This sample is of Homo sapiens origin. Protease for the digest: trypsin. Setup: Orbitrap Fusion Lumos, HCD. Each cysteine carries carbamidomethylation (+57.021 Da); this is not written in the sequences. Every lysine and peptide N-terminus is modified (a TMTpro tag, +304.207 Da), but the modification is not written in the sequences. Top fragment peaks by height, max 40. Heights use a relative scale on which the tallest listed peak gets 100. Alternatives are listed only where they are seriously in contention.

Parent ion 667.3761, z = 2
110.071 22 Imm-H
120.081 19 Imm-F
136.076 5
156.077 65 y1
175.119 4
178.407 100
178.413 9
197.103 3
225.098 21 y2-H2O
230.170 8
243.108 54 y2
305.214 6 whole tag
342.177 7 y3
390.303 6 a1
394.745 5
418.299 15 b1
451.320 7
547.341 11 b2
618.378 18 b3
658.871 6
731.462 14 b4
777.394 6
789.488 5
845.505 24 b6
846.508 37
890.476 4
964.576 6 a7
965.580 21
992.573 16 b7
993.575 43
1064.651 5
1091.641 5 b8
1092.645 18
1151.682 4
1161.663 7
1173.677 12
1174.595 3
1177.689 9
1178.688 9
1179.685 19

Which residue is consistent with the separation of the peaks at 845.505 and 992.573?
Difference 147.068, in line with phenylalanine (F) (residue mass 147.068).

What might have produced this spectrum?
IEALGGFVSH
Confidence: 99%